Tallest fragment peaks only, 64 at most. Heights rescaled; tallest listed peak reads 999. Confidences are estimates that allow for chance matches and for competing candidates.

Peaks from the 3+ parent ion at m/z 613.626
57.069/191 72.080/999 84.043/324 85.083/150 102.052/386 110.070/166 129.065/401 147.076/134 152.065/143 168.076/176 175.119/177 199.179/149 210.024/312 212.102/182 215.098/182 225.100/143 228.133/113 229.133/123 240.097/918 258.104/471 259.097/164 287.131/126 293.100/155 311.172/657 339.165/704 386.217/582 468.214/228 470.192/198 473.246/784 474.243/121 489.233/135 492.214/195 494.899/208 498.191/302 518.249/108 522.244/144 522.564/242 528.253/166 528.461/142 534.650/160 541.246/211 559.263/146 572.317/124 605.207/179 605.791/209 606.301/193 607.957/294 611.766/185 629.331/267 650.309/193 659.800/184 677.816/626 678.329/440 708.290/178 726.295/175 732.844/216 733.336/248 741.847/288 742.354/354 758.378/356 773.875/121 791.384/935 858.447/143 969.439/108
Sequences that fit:
1) EQVQGSSHEVEGVSPNR - near certain, 99%
Backbone bonds with an ion: 10 of 16
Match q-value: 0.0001
Source protein: Elongation factor 2 (tef2, I3R1H0)
Protein positions: 467-483
Observed mass: 1837.856 Da
Labelled peaks:
72.080	imm(V)
84.043	imm(E-H2O)
110.070	imm(H)
175.119	y1
212.102	int PN
228.133	int QV
240.097	b2-H2O
258.104	b2
339.165	b3-H2O
386.217	y3
468.214	b4-NH3
473.246	y4
494.899	y14^3
541.246	b10^2
572.317	y5
605.791	y11^2
607.957	parent-NH3^3
629.331	y6
677.816	y13^2
732.844	y14-H2O^2
733.336	y14-NH3^2
741.847	y14^2
742.354	y14^2 iso1
758.378	y7
791.384	y15^2

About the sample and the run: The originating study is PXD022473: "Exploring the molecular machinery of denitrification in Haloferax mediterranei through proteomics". This sample is of Haloferax mediterranei ATCC 33500 origin. Sample details: strain: R-4 (ATCC 33500); material: membrane fraction (detergent micelles); genotype: wild type; treatment: anaerobic with 50 mM nitrate (denitrifying); time: 6 days anaerobic incubation; medium: 20% salt water with 0.5% yeast extract; extract: Triton X-100 solubilised membrane proteins; method: reversed-phase peptide LC, positive ESI QTOF, Auto MS/MS. The proteins had been digested by trypsin. The data were collected using CID fragmentation.